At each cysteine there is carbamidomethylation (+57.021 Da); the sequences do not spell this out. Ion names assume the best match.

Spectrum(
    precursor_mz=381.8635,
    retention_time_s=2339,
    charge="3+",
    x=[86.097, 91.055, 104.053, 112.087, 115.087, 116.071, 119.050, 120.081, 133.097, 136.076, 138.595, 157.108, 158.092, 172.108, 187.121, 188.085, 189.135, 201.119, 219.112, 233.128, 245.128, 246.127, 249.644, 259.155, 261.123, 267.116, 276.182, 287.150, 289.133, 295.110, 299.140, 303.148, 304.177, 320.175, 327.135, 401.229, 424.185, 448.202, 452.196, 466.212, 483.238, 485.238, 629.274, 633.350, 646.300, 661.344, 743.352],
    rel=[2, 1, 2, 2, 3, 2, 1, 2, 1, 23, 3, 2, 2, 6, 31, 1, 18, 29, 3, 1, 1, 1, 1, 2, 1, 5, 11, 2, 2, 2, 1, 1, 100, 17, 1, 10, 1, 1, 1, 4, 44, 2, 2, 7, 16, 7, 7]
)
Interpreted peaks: y1 189.135, y2 320.175, y3 483.238, y4 646.300, y5 743.352, b2 304.177, b3 401.229, b3²⁺ 201.119, b4²⁺ 249.644, b5 661.344, y1-NH3 172.108, y2-NH3 303.148, y3-NH3 466.212, y4-NH3 629.274, b2-NH3 287.150, a2 276.182, a5 633.350, int PY-CO 233.128, int FP 245.128, int PY 261.123, int YM-CO 267.116, int YM 295.110, int YY-CO 299.140, int YY 327.135, int PYY 424.185, M immonium 104.053, R-NH3 immonium 112.087, F immonium 120.081, Y immonium 136.076
Proposed peptide: RFPPYYMR[Methyl] - confident, 99%
Chemical formula: C55H78N14O11S
Theoretical neutral mass: 1142.5695 Da
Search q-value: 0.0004
Organism: Homo sapiens
Residues the ladder does not order: R1-F2

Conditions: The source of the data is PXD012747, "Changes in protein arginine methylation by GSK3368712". Taxonomy: Homo sapiens. Enzymatic digestion was performed using trypsin. Note that fragmentation was by HCD.